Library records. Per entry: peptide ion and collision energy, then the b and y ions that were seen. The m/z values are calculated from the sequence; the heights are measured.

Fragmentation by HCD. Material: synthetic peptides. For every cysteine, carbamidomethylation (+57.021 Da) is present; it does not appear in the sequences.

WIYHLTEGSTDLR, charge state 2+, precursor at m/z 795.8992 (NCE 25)
175.119	12	y1
288.203	100	y2
300.171	28	b2
463.234	10	b3
504.278	1	y4
564.786	25	y10(2+)
591.310	4	y5
600.293	19	b4
646.318	28	y11(2+)
648.331	19	y6
702.859	2	y12(2+)
713.377	20	b5
777.374	16	y7
814.425	5	b6
878.421	55	y8
943.467	5	b7
991.505	35	y9
1000.489	2	b8
1128.564	14	y10
1291.628	10	y11
1303.595	6	b11

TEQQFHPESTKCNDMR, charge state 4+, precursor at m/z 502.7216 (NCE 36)
175.119	47	y1
231.098	20	b2
306.159	100	y2
348.134	5	y5(2+)
386.175	6	b6(2+)
421.186	5	y3
487.215	5	b4
506.221	17	y8(2+)
535.229	23	y4
619.269	59	y10(2+)
687.798	8	y11(2+)
695.260	52	y5
761.332	17	y12(2+)
823.355	7	y6
889.391	31	y14(2+)
924.403	7	y7
1011.435	24	y8
1237.530	21	y10

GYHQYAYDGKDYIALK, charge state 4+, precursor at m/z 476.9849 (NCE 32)
147.113	100	y1
260.197	42	y2
331.234	46	y3
358.151	18	b3
425.755	7	y7(2+)
444.318	9	y4
454.266	45	y8(2+)
486.210	27	b4
511.779	73	y9(2+)
562.282	5	y14(3+)
593.311	59	y10(2+)
607.381	13	y5
628.830	9	y11(2+)
649.273	27	b5
649.775	8	b11(2+)
720.310	23	b6
722.408	44	y6
907.525	15	y8
1022.552	10	y9

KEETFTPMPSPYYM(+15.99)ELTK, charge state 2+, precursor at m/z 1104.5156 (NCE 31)
147.113	24	y1
248.160	53	y2
258.145	30	b2
361.245	28	y3
387.187	37	b3
488.235	35	b4
490.287	22	y4
635.304	46	b5
637.323	22	y5
736.351	100	b6
800.386	15	y6
963.449	15	y7
964.444	47	b8
1060.502	24	y8
1061.497	48	b9
1244.587	46	y10
1245.582	89	b11
1408.645	60	b12
1472.680	95	y12
1573.728	31	y13

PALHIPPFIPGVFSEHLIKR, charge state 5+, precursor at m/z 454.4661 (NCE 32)
169.097	5	b2
175.119	34	y1
266.666	8	b5(2+)
303.214	13	y2
315.192	100	b6(2+)
333.724	32	y5(2+)
363.719	36	b7(2+)
416.298	33	y3
419.240	41	b4
428.247	60	y11(3+)
437.253	26	b8(2+)
441.761	49	y7(2+)
493.795	8	b9(2+)
515.296	99	y8(2+)
529.382	44	y4
532.324	96	b5
564.830	22	y9(2+)
593.341	77	y10(2+)
629.377	23	b6
641.867	67	y11(2+)
666.441	32	y5
795.484	14	y6
873.498	60	b8
882.516	42	y7
986.582	11	b9
1029.584	25	y8
1185.674	6	y10

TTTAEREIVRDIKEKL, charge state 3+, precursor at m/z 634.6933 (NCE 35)
132.102	27	y1
203.103	20	b2
260.197	36	y2
389.239	6	y3
517.334	6	y4
579.317	18	b10(2+)
636.831	63	b11(2+)
693.373	7	b12(2+)
757.420	100	b13(2+)
789.374	8	b7
821.942	85	b14(2+)
850.489	31	y14(2+)
885.989	23	b15(2+)
901.013	9	y15(2+)